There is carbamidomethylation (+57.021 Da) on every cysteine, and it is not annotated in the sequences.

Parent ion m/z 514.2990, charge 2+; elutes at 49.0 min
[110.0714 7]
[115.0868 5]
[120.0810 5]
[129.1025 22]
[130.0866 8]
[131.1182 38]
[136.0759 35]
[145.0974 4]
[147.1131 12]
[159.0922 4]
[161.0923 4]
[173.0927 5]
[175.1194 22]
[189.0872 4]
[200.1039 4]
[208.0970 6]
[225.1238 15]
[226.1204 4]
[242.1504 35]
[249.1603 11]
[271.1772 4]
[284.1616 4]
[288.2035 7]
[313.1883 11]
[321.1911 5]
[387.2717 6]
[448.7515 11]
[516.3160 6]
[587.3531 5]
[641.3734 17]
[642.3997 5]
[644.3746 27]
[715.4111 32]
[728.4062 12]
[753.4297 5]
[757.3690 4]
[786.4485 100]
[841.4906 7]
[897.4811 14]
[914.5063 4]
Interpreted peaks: 175.1194 y1, 200.1039 int. QA, 225.1238 b2-NH3, 242.1504 b2, 271.1772 y2-NH3, 288.2035 y2, 313.1883 b3, 387.2717 y3, 448.7515 y9-H2O²⁺, 516.3160 y4, 587.3531 y5, 644.3746 y6, 715.4111 y7, 786.4485 y8, 897.4811 y9-NH3, 914.5063 y9
Peptide candidates:
* LQAAGAEVIR (confident)
Molecular formula: C44H78N14O14; Precursor error: +1.2 ppm; Bond coverage: 9 of 9; Observed mass: 1026.583 Da

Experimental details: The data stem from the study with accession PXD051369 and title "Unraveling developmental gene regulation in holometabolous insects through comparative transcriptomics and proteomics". In terms of species, the sample is from Bombyx mori. Sample conditions: material: whole animal; time: pupa, day 3 post-pupation; stage: pupa. Peptides were produced with trypsin as the protease. Precursors were fragmented using HCD; instrument: Orbitrap Exploris 480.